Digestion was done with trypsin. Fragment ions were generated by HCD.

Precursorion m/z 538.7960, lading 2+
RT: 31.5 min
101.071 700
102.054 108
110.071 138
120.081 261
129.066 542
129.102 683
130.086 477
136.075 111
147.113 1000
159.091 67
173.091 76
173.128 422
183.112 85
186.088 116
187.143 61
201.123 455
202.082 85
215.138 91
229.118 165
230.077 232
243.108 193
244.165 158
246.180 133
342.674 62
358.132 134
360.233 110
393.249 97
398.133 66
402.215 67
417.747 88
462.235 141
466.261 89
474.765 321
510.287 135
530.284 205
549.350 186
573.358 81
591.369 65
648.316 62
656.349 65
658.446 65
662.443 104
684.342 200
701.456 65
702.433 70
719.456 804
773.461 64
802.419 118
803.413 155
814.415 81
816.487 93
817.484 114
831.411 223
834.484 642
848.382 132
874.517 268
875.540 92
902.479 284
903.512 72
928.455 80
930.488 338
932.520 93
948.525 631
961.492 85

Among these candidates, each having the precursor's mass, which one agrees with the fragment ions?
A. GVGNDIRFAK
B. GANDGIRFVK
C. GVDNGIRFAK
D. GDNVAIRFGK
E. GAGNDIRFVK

Answer B: GANDGIRFVK. b and y ions that find a matching peak: 3 for A, 17 for B, 3 for C, 3 for D and 14 for E.

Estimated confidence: secure
Ions assigned:
- a2, 101.071
- F immonium, 120.081
- b2, 129.066
- y1-H2O, 129.102
- y1-NH3, 130.086
- y1, 147.113
- internal-AN, 186.088
- internal-ND-CO, 202.082
- internal-ND, 230.077
- b3, 243.108
- y2, 246.180
- b7^2, 342.674
- b4, 358.132
- y6^2, 360.233
- y3, 393.249
- b5-NH3, 398.133
- y7^2, 417.747
- y8^2, 474.765
- y9^2, 510.287
- prec-NH3^2, 530.284
- y4, 549.350
- a7, 656.349
- b7, 684.342
- y6-NH3, 702.433
- y6, 719.456
- a8, 803.413
- b8, 831.411
- y7, 834.484
- y8, 948.525